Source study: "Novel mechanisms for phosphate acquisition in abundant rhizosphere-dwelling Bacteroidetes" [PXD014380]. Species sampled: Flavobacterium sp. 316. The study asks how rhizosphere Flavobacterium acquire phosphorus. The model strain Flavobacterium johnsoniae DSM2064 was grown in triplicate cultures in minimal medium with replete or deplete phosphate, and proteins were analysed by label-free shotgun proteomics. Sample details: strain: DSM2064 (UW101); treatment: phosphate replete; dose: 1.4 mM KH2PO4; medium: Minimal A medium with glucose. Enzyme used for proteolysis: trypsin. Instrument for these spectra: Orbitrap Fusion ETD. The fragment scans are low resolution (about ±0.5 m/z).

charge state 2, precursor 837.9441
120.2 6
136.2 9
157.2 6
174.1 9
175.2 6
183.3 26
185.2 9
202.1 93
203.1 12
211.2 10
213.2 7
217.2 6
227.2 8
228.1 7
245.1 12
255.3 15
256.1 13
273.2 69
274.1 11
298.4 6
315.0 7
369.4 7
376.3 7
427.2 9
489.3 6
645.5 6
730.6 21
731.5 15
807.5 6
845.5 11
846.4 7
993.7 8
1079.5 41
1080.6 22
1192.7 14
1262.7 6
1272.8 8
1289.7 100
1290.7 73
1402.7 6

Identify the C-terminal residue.
Arginine, written R.

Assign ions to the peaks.
376.3 is y3; 489.3 is y4; 730.6 is y6; 845.5 is y7; 1079.5 is y9; 1192.7 is y10; 1289.7 is y11; 645.5 is y11^2+; 1402.7 is y12; 202.1 is b2; 273.2 is b3; 157.2 is y1-18; 1272.8 is y11-17; 185.2 is b2-17; 255.3 is b3-18; 174.1 is a2; 245.1 is a3 or y2-17; 120.2 is imm. F; 846.4 is y7 13C; 1080.6 is y9 13C; 1290.7 is y11 13C

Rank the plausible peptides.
{"NSALPISFDQILNSR": "99%"}

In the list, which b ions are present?
b2 and b3.